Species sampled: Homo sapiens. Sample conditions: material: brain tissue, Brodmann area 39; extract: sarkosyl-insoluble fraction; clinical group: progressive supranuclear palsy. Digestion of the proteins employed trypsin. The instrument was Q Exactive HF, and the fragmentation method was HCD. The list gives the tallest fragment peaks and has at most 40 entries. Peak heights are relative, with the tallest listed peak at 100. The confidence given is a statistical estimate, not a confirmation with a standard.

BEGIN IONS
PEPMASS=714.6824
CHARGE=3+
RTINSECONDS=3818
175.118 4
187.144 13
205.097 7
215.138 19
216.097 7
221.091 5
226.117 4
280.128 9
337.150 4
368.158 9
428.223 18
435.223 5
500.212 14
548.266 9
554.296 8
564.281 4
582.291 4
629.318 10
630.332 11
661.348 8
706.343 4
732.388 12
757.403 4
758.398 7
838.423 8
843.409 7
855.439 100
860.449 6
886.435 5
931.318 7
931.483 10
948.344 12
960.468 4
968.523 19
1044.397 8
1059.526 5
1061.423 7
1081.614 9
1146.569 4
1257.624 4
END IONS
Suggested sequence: NTNDANSCQIIIPQNQVNR (90%)
Mods: none | Chemical formula: C86H144N30O32S | Calculated monoisotopic mass: 2141.0284 Da | Mass error: -1.4 ppm | Bond coverage: 8 of 18
Assigned peaks: 175.118 y1 | 216.097 b2 | 226.117 internal PQ | 428.223 y7++ | 630.332 y5 | 758.398 y6 | 838.423 y7-NH3 | 855.439 y7 | 931.318 b9-NH3 | 948.344 b9 | 968.523 y8 | 1044.397 b10-NH3 | 1061.423 b10 | 1081.614 y9